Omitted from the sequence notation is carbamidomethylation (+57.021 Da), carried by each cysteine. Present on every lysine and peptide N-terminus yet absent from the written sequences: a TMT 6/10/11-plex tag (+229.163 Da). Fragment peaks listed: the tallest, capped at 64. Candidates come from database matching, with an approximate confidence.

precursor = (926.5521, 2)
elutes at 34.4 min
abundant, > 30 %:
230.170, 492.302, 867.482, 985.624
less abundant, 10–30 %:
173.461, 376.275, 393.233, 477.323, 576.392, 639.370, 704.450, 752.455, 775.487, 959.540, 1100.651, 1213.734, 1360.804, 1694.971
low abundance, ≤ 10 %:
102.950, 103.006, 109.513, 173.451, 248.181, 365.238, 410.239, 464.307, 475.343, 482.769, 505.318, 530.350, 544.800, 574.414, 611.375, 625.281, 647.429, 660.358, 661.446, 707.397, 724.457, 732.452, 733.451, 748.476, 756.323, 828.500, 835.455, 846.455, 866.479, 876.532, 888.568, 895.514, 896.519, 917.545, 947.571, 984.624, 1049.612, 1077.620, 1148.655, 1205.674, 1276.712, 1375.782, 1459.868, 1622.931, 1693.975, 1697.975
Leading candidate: YVFLDPLAGAVTK [firm]
PTMs: only the fixed ones
Chemical formula: C83[13C]8H144N16[15N]2O22
Monoisotopic mass: 1851.0912 Da
Precursor mass error: -0.8 ppm
Explained intensity: 76%
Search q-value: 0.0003
Residues whose order the peaks leave open: none
Ion assignments:
ion	m/z
whole tag	230.170
a1+	365.238
y1+	376.275
b1+	393.233
internal PLAGA	410.239
a2+	464.307
y2+	477.323
b2+	492.302
y3+	576.392
a3+	611.375
b3+	639.370
y4+	647.429
y5+	704.450
a4+	724.457
b4+	752.455
y6+	775.487
b5+	867.482
y7+	888.568
p-H2O++	917.545
y8+	985.624
b7+	1077.620
y9+	1100.651
b8+	1148.655
b9+	1205.674
y10+	1213.734
b10+	1276.712
y11+	1360.804
b11+	1375.782
y12+	1459.868

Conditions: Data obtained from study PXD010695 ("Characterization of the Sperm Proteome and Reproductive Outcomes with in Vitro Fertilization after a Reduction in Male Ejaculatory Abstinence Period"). Sampled organism(s): Homo sapiens. Conditions of this sample: material: sperm from semen; clinical group: normal. Peptides were produced with trypsin as the protease. Run on Orbitrap Fusion, fragmented with HCD.